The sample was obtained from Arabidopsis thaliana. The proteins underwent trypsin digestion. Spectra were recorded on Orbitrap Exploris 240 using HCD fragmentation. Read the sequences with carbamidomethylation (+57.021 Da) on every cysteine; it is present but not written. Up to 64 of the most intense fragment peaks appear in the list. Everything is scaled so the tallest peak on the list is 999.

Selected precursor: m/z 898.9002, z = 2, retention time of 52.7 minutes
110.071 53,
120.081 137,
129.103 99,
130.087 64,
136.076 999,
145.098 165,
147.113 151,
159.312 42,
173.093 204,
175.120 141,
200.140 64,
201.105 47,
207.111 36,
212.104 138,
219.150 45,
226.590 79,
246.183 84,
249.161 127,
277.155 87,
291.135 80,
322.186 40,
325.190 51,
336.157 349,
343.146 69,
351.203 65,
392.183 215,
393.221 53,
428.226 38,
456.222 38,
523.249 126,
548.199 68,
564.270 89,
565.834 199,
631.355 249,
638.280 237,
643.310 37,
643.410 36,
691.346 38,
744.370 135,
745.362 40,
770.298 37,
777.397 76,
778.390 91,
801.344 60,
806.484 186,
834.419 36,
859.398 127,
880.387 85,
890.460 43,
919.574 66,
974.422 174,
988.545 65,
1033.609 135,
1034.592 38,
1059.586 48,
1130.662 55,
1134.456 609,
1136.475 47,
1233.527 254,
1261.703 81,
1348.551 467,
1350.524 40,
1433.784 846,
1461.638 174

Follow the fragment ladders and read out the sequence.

Precursor (2+) at m/z 898.9002: neutral mass 1795.786 Da.

Start at 19.018 (water plus a proton) and follow the y series from the C-terminus:
y1 175.120: +156.102 = R
y2 322.186: +147.066 = F
y3 393.221: +71.035 = A
y(n) 744.370: +351.149 = residues left unassigned
y(n) 859.398: +115.028 = D
y(n) 974.422: +115.024 = D
y(n) 1134.456: +160.034 = C(+57.02)
y(n) 1233.527: +99.071 = V
y(n) 1348.551: +115.024 = D
y(n) 1461.638: +113.087 = L/I
Between the last y ion and the whole peptide (MH+): 335.16 = residues left unassigned

The b ions, taken from the N-terminus, build up from a proton (1.007):
b2 173.093: +172.086 = a gap consistent with A + T
b3 336.157: +163.064 = Y
b5 564.270: +228.113 = a gap consistent with D + L/I, or E + V, or M + P

Reading, N- to C-terminus: (172.086 Da)YLDVCDD(351.149 Da)AFR (unresolved stretches are given as masses). Mass does not tell L from I, so L stands for either.

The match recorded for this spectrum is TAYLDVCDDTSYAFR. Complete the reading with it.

172.086: TA, 172.085 by calculation
351.149: TSY, 351.143 by calculation
Calculated mass 1795.772 Da; observed 1795.786 Da.

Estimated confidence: confident, 99%
Annotation:
| m/z | ion |
|---|---|
| 136.08 | imm(Y) |
| 1134.46 | y9 |
| 1348.55 | y11 |
| 336.16 | b3 |
| 1233.53 | y10 |
| 392.18 | internal-YLD |
| 173.09 | b2 |
| 974.42 | y8 |
| 1461.64 | y12 |
| 145.10 | a2 |
| 175.12 | y1 |
| 120.08 | imm(F) |
| 744.37 | y6 |
| 859.40 | y7 |
| 249.16 | internal-YL-CO |
| 564.27 | b5 |
| 277.16 | internal-YL |
| 393.22 | y3 |
| 322.19 | y2 |